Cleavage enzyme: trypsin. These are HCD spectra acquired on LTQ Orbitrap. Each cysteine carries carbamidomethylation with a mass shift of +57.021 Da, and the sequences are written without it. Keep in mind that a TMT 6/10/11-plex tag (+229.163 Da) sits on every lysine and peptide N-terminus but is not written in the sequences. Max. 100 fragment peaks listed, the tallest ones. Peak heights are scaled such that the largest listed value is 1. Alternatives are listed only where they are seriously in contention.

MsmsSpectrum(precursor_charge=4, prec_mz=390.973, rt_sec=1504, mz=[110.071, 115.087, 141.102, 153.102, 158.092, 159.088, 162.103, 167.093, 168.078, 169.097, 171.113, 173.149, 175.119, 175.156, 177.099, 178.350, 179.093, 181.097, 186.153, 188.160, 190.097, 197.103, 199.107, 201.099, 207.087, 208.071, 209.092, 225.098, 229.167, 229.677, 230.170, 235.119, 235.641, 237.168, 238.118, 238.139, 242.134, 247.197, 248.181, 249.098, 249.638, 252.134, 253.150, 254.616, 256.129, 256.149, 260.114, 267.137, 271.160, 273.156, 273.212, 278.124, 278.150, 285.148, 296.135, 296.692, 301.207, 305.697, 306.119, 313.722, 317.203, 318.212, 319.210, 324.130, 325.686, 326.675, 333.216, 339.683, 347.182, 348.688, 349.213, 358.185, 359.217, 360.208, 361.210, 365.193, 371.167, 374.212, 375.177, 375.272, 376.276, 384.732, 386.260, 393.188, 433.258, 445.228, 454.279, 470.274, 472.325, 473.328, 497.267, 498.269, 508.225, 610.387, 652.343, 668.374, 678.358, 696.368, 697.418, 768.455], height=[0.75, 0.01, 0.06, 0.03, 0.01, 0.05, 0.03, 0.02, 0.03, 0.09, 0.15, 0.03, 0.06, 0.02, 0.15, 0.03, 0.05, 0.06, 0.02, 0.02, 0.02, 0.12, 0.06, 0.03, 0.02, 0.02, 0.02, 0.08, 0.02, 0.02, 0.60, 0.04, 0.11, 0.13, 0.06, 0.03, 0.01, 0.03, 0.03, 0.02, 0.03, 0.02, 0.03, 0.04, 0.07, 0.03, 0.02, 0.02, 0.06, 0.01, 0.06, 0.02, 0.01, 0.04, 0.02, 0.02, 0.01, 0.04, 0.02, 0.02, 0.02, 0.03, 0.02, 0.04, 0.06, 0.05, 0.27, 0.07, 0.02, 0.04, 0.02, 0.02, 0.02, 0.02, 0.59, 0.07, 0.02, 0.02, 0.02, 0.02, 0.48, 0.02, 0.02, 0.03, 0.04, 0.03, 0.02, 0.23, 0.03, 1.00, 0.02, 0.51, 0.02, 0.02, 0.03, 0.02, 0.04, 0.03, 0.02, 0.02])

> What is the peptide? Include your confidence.
MHPTPASHPK, 99%

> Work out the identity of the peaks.
110.071 -> immonium H | 141.102 -> int(PA-CO) | 169.097 -> int(PA) | 171.113 -> int(PT-CO) | 181.097 -> int(PT-H2O) | 197.103 -> int(SH-CO) | 199.107 -> int(PT) | 207.087 -> int(SH-H2O) | 225.098 -> int(SH) | 230.170 -> intact tag | 235.119 -> int(HP) | 237.168 -> y2(2+) | 238.118 -> int(PAS-H2O) | 249.638 -> b2(2+) | 256.129 -> int(PAS) | 278.124 -> int(ASH-H2O) | 296.135 -> int(ASH) | 305.697 -> y3(2+) | 333.216 -> a1 | 339.683 -> b4-H2O(2+) | 348.688 -> b4(2+) | 349.213 -> y4(2+) | 361.210 -> b1 | 376.276 -> y1 | 384.732 -> y5(2+) | 393.188 -> int(PASH) | 433.258 -> y6(2+) | 470.274 -> a2 | 473.328 -> y2 | 498.269 -> b2 | 610.387 -> y3 | 668.374 -> a4 | 678.358 -> b4-H2O | 696.368 -> b4 | 697.418 -> y4 | 768.455 -> y5

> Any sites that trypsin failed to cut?
Missed sites: 0.

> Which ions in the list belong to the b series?
b1, b2 and b4.

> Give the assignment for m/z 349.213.
Assignment for m/z 349.213: y4(2+), i.e. the last 4 residues (SHPK), charge 2+.

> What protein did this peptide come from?
Synergin gamma (SYNRG, Q9UMZ2, Homo sapiens), residues 185 to 194; the same sequence is also encoded elsewhere (other genes: 1).